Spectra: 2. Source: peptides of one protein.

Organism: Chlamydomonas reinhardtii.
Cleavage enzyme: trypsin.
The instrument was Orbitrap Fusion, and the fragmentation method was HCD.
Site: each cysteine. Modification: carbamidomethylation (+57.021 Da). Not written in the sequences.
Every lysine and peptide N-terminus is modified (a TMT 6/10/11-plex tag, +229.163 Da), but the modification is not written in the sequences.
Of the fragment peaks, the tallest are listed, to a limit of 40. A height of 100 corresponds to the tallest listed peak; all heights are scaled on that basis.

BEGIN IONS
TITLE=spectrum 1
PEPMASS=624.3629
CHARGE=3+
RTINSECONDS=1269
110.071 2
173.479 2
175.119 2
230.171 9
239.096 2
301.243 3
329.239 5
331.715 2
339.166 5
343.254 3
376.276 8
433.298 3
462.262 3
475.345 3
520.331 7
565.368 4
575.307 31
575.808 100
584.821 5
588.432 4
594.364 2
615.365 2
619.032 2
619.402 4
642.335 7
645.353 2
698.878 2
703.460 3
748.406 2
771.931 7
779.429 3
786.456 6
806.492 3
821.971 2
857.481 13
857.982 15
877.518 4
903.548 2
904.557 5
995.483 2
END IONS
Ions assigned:
376.276,y1 +K
475.345,y2 +V
588.432,y3 +L
703.460,y4 +D
645.353,y9^2+
771.931,y11^2+ +PR
329.239,b1 +V
584.821,b8^2+
642.335,b9^2+ +D
698.878,b10^2+ +L
748.406,b11^2+ +V
565.368,b3-17
331.715,b4-17^2+
575.808,b8-18^2+
301.243,a1
230.171,whole tag
Peptide candidates:
  VPRPPYNDDLVK | 95%

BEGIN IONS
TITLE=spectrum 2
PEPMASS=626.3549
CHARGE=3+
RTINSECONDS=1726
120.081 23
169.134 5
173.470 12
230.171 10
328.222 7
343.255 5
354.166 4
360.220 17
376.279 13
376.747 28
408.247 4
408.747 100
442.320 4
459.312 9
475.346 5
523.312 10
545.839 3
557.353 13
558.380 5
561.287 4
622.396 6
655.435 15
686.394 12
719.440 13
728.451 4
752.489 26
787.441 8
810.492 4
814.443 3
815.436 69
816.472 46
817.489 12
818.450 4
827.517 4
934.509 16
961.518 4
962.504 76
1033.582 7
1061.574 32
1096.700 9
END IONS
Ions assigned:
376.279,y1 +K
523.312,y2 +M(ox)
719.440,y4 +PV
360.220,y4^2+
408.747,y5^2+ +P
343.255,b1 +I
442.320,b2 +V
557.353,b3 +D
686.394,b4 +E
815.436,b5 +E
962.504,b6 +F
1061.574,b7 +V
459.312,y2-64
558.380,y3-64
655.435,y4-64
328.222,y4-64^2+
752.489,y5-64
376.747,y5-64^2+
787.441,a5
934.509,a6
1033.582,a7
120.081,imm(F)
230.171,whole tag
Peptide candidates:
  IVDEEFVPPVM(ox)K | 99%

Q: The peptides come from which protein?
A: Proton pump-interactor 1 (CHLRE_03g194350v5, A0A2K3DYI3).

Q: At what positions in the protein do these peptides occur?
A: VPRPPYNDDLVK (70-81), IVDEEFVPPVMK (480-491).

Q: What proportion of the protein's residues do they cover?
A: 24 of 652 residues; coverage 4%.